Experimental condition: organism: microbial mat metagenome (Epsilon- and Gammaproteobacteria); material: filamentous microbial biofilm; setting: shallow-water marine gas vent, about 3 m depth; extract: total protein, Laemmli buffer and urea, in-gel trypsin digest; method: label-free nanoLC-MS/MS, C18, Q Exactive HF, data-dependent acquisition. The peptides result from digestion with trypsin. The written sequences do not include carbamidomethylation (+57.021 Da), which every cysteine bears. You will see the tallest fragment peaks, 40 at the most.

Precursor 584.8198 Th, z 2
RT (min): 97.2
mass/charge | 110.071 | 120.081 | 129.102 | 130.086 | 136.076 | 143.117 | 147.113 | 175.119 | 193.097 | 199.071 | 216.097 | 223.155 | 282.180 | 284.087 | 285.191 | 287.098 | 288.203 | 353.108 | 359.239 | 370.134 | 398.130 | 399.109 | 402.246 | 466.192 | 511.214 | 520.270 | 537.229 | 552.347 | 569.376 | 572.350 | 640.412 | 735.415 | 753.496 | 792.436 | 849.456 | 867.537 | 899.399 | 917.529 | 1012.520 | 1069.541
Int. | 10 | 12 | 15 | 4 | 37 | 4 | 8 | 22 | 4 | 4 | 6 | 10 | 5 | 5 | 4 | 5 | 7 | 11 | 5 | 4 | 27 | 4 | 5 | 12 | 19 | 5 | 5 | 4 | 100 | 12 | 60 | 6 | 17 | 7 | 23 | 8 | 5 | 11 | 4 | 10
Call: EN[+0.9840]GNLAPLAIR (confidence 98%)
Molecular formula: C50H85N15O17
Calculated monoisotopic mass: 1167.6248 Da
Share of listed intensity explained: 55%
Cleavages seen: 7 of 10
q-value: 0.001
Measured neutral mass: 1167.625 Da
Residues whose order the peaks leave open: E1-G3, P7-L8
Peak annotations: y1 = 175.119, int LAP = 282.180, b3-H2O = 284.087, y5(2+) = 285.191, int N[+0.9840]GN = 287.098, y2 = 288.203, y3 = 359.239, b4-H2O = 398.130, b4-NH3 = 399.109, b5-H2O = 511.214, y5-NH3 = 552.347, y5 = 569.376, y6 = 640.412, y7 = 753.496, y8 = 867.537